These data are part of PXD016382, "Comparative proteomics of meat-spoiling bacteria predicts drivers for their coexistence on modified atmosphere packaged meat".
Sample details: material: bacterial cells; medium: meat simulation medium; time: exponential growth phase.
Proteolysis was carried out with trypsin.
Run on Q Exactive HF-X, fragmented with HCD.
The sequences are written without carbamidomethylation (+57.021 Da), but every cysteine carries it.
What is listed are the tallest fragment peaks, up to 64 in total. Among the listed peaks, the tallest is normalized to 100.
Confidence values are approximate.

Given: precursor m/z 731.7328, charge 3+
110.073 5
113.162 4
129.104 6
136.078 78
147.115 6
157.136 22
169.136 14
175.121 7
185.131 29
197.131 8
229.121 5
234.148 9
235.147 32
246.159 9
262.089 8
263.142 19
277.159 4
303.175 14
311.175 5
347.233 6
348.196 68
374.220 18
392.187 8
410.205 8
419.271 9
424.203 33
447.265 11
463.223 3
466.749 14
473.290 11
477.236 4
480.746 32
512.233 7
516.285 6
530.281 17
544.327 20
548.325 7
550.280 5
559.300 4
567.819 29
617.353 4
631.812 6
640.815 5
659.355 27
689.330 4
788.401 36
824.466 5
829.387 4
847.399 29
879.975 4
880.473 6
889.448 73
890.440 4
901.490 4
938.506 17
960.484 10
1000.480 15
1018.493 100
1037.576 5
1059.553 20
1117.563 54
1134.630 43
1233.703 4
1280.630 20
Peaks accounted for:
ion	m/z
y1 +K	147.115
y2 +S	234.148
y3 +I	347.233
y7	824.466
y8 +N	938.506
y9 +V	1037.576
y10 +P	1134.630
y10++	567.819
y11 +V	1233.703
y11++	617.353
b2 +TC	262.089
b4 +IH	512.233
b7 +PTH	847.399
b7++	424.203
b8 +I	960.484
b8++	480.746
b9 +V	1059.553
b9++	530.281
y1-H2O	129.104
y10-NH3++	559.300
y16-NH3++	901.490
b7-H2O	829.387
PVN internal	311.175
PTHIV internal	548.325
PVNSQY internal	689.330
H immonium	110.073
Y immonium	136.078
First choice: TCIHPTHIVPVNSQYVISK [very high, 99%]
Modified residues: only the fixed ones; Formula: C98H157N27O28S; Calculated mass: 2192.1412 Da; Mass error: +16.1 ppm; Matched intensity: 36%; Bonds covered: 11 of 18; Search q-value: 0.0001; From protein: HpcH/HpaI aldolase/citrate lyase family protein (RAK27_13175, A0AAW9JWD8); Observed mass: 2192.177 Da